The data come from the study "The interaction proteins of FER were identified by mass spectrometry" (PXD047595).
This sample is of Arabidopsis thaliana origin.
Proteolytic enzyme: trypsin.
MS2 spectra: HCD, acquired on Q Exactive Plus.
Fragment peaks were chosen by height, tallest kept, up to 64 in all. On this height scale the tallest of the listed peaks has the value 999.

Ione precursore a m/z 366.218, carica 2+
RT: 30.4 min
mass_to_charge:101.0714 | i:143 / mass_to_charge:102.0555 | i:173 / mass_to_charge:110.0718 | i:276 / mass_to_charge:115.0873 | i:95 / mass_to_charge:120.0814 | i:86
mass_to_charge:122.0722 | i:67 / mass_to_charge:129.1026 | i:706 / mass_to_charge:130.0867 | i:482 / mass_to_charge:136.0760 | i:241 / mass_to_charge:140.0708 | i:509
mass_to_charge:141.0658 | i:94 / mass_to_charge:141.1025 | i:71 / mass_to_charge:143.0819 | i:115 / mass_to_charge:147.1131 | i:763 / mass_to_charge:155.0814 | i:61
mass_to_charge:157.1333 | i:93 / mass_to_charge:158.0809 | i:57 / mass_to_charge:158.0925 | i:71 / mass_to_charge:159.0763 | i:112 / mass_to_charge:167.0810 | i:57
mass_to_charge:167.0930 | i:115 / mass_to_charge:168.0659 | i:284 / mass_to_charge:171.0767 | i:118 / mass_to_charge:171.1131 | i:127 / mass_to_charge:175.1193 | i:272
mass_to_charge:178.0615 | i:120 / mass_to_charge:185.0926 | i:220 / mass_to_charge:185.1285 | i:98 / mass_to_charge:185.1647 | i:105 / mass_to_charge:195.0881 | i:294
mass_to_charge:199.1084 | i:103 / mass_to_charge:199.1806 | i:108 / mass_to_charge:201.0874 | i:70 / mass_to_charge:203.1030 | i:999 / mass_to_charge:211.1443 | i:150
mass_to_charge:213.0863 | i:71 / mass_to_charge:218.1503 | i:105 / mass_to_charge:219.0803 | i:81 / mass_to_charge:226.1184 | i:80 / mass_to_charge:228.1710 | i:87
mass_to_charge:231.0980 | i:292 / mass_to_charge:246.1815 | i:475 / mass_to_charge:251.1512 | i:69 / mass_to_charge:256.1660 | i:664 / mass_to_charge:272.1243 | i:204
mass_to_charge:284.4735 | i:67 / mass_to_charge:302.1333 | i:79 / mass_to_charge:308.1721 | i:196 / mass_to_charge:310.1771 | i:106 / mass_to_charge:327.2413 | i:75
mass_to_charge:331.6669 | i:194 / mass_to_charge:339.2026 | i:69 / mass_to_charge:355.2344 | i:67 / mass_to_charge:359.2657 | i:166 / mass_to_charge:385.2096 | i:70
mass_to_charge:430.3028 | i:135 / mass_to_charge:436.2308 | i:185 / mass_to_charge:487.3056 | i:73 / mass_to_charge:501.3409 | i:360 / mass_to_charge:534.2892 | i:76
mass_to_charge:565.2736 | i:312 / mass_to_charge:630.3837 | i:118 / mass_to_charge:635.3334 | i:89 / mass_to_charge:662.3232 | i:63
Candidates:
1) TEAALVK - 99%
Molecular formula: C32H58N8O11
Theoretical neutral mass: 730.4225 Da
Backbone bonds with an ion: 6 of 6
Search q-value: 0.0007
Measured neutral mass: 730.421 Da
Fragment ions:
mass_to_charge:101.0714 | i:143 | ion:unknown / mass_to_charge:102.0555 | i:173 | ion:imm(E) / mass_to_charge:110.0718 | i:276 | ion:unknown / mass_to_charge:115.0873 | i:95 | ion:unknown / mass_to_charge:120.0814 | i:86 | ion:unknown
mass_to_charge:122.0722 | i:67 | ion:unknown / mass_to_charge:129.1026 | i:706 | ion:y1-H2O / mass_to_charge:130.0867 | i:482 | ion:y1-NH3 / mass_to_charge:136.0760 | i:241 | ion:unknown / mass_to_charge:140.0708 | i:509 | ion:unknown
mass_to_charge:141.0658 | i:94 | ion:unknown / mass_to_charge:141.1025 | i:71 | ion:unknown / mass_to_charge:143.0819 | i:115 | ion:unknown / mass_to_charge:147.1131 | i:763 | ion:y1 / mass_to_charge:155.0814 | i:61 | ion:unknown
mass_to_charge:157.1333 | i:93 | ion:unknown / mass_to_charge:158.0809 | i:57 | ion:unknown / mass_to_charge:158.0925 | i:71 | ion:unknown / mass_to_charge:159.0763 | i:112 | ion:unknown / mass_to_charge:167.0810 | i:57 | ion:unknown
mass_to_charge:167.0930 | i:115 | ion:unknown / mass_to_charge:168.0659 | i:284 | ion:unknown / mass_to_charge:171.0767 | i:118 | ion:unknown / mass_to_charge:171.1131 | i:127 | ion:unknown / mass_to_charge:175.1193 | i:272 | ion:unknown
mass_to_charge:178.0615 | i:120 | ion:unknown / mass_to_charge:185.0926 | i:220 | ion:unknown / mass_to_charge:185.1285 | i:98 | ion:unknown / mass_to_charge:185.1647 | i:105 | ion:unknown / mass_to_charge:195.0881 | i:294 | ion:unknown
mass_to_charge:199.1084 | i:103 | ion:unknown / mass_to_charge:199.1806 | i:108 | ion:unknown / mass_to_charge:201.0874 | i:70 | ion:unknown / mass_to_charge:203.1030 | i:999 | ion:a2 / mass_to_charge:211.1443 | i:150 | ion:unknown
mass_to_charge:213.0863 | i:71 | ion:b2-H2O / mass_to_charge:218.1503 | i:105 | ion:unknown / mass_to_charge:219.0803 | i:81 | ion:unknown / mass_to_charge:226.1184 | i:80 | ion:unknown / mass_to_charge:228.1710 | i:87 | ion:y2-H2O
mass_to_charge:231.0980 | i:292 | ion:b2 / mass_to_charge:246.1815 | i:475 | ion:y2 / mass_to_charge:251.1512 | i:69 | ion:unknown / mass_to_charge:256.1660 | i:664 | ion:internal-AAL / mass_to_charge:272.1243 | i:204 | ion:internal-EAA
mass_to_charge:284.4735 | i:67 | ion:unknown / mass_to_charge:302.1333 | i:79 | ion:b3 / mass_to_charge:308.1721 | i:196 | ion:unknown / mass_to_charge:310.1771 | i:106 | ion:unknown / mass_to_charge:327.2413 | i:75 | ion:unknown
mass_to_charge:331.6669 | i:194 | ion:unknown / mass_to_charge:339.2026 | i:69 | ion:unknown / mass_to_charge:355.2344 | i:67 | ion:internal-AALV / mass_to_charge:359.2657 | i:166 | ion:y3 / mass_to_charge:385.2096 | i:70 | ion:internal-EAAL
mass_to_charge:430.3028 | i:135 | ion:y4 / mass_to_charge:436.2308 | i:185 | ion:unknown / mass_to_charge:487.3056 | i:73 | ion:unknown / mass_to_charge:501.3409 | i:360 | ion:y5 / mass_to_charge:534.2892 | i:76 | ion:unknown
mass_to_charge:565.2736 | i:312 | ion:unknown / mass_to_charge:630.3837 | i:118 | ion:y6 / mass_to_charge:635.3334 | i:89 | ion:unknown / mass_to_charge:662.3232 | i:63 | ion:unknown